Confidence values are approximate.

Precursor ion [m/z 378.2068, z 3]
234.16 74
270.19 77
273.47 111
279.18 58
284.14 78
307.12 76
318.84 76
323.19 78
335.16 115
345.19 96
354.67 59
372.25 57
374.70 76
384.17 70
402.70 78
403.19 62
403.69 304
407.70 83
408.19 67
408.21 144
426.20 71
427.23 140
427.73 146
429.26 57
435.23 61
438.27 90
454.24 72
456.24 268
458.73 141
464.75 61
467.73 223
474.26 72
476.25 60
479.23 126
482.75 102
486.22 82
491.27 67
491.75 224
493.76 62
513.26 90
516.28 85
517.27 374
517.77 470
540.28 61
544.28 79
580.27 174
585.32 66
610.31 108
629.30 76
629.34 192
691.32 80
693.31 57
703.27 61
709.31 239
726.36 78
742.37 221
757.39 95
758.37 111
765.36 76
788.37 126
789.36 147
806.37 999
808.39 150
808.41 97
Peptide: VVKPETAM(+15.99)NK [99%]
PTMs: oxidation on M8; Elemental formula: C48H85N13O16S; Theoretical neutral mass: 1131.5958 Da; Bond coverage: 7 of 9; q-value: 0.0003; Source protein: Ribosome-associated translation inhibitor RaiA (raiA, A0A5C6KYZ4); Location: 43-52; Neutral mass: 1131.599 Da; Residues whose order the peaks leave open: M8-K10
Fragment assignments: {"y7": 806.37, "y9++ 13C": 517.77, "y9++": 517.27, "y7++": 403.69, "internal KPET": 456.24, "y6": 709.31, "y8++": 467.73, "y7-CH4SO": 742.37, "y5": 580.27, "b8-H2O++": 427.73, "y8-H2O++": 458.73, "y4": 479.23, "y7-H2O": 788.37, "y6-H2O": 691.32, "y3": 408.19}

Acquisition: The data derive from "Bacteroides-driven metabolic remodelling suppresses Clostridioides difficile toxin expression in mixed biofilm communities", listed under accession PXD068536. The material is from Phocaeicola dorei CL02T00C15. Conditions of this sample: strain: CL02T00C15; medium: SAB+ broth. Proteolysis was carried out with trypsin. The mass spectrometer used for acquisition was timsTOF Pro.